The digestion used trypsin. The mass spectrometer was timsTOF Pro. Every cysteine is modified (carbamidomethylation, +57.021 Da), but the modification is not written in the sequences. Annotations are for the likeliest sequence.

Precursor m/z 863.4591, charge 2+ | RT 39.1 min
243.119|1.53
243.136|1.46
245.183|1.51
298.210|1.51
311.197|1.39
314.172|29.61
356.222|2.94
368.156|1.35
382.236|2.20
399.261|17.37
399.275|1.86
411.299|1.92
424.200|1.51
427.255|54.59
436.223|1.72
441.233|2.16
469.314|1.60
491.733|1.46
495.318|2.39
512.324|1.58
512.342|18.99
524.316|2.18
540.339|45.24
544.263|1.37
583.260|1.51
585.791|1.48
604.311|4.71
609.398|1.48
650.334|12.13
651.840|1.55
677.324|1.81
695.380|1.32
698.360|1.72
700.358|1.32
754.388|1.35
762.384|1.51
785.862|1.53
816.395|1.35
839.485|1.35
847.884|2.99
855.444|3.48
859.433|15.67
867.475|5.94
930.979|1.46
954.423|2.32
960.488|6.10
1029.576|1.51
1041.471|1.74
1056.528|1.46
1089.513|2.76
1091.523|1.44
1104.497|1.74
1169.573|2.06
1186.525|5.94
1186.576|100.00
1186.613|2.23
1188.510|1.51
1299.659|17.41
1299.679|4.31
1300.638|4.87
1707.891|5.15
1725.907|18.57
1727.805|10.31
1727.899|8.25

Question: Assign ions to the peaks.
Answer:
436.223 y4
604.311 y6
762.384 y8
859.433 y9
960.488 y10
1089.513 y11
1186.576 y12
1299.659 y13
650.334 y13++
243.136 b2
314.172 b3
427.255 b4
540.339 b5
867.475 b8
698.360 y14-NH3++
399.261 a4
512.342 a5
839.485 a8
1725.907 p
441.233 int(LPET)

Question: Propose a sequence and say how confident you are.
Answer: LEAILPETPSAPASMAK - confident, 99%

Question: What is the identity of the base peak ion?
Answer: m/z 1186.576 corresponds to y12, i.e. the last 12 residues (PETPSAPASMAK), charge 1+.

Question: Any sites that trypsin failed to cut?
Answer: Missed sites: 0.

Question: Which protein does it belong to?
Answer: Lysozyme (spmX, A0A0H3C9Y4), residues 226 to 242.